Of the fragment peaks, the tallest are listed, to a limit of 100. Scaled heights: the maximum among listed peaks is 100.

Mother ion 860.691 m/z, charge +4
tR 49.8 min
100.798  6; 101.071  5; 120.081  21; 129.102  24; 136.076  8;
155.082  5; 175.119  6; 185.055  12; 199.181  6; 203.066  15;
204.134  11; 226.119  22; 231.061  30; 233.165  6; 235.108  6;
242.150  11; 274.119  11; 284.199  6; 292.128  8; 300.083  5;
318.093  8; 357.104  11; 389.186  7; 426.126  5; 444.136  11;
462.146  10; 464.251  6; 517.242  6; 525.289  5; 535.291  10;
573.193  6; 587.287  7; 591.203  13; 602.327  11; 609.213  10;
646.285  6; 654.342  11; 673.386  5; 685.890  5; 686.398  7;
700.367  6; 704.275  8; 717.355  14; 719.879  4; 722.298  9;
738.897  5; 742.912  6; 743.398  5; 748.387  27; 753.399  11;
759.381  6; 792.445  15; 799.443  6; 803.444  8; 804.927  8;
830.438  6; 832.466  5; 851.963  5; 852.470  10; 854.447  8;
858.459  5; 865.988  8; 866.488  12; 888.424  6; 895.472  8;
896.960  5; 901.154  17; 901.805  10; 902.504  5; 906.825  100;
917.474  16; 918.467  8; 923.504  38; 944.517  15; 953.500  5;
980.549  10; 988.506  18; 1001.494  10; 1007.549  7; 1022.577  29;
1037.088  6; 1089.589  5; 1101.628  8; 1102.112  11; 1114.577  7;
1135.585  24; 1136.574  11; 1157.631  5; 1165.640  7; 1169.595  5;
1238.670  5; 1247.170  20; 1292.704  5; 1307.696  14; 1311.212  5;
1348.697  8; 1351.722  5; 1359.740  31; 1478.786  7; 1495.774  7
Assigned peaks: 204.134: y2 | 602.327: y6 | 717.355: y7 | 830.438: y8 | 917.474: y9 | 988.506: y10 | 1135.585: y11 | 1348.697: y13 | 738.897: y14^2+ | 980.549: y18^2+ | 1037.088: y19^2+ | 1101.628: y20^2+ | 1165.640: y21^2+ | 1247.170: y22^2+ | 1311.212: y23^2+ | 1359.740: y24^2+ | 906.825: y24^3+ | 944.517: y25^3+ | 231.061: b2 | 318.093: b3 | 462.146: b5 | 609.213: b6 | 722.298: b7 | 129.102: y1-H2O | 1238.670: y22-NH3^2+ | 300.083: b3-H2O | 357.104: b4-H2O | 444.136: b5-H2O | 591.203: b6-H2O | 203.066: a2 | 226.119: internal-PQ | 235.108: internal-SF | 292.128: internal-QY | 389.186: internal-PQY | 517.242: internal-PQYQ | 646.285: internal-PQYQE | 101.071: imm. Q | 120.081: imm. F | 136.076: imm. Y
Possible identities:
1. DDSGSFLPQYQELEIIKKNVFASIDQNGVGK | 0.99
Mods: none
Chemical formula: C153H239N39O51
Matched intensity: 51%
Backbone bonds with an ion: 20 of 30
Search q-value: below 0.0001
Taxon: Akkermansia muciniphila
Observed mass: 3438.735 Da
Residues whose order the peaks leave open: G4-S5, E14-K17, N19-V20, Q26-V29, G30-K31
Looks chimeric with: ILGMGDIVGLVEHAAAR [z=2] - 175.119: y1 | 284.199: b3 | 525.289: y5 | 587.287: b6 | 700.367: b7 | 753.399: y7 | 799.443: b8 | 866.488: y8 | 923.504: y9 | 1022.577: y10 | 1495.774: y15

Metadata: Organism of origin: Akkermansia muciniphila ATCC BAA-835. Conditions of this sample: strain: MucT (ATCC BAA-835); material: cells; medium: basal medium; treatment: vehicle control; time: 12 h. Proteins were digested with trypsin. Acquisition details: instrument Orbitrap Exploris 480, fragmentation HCD.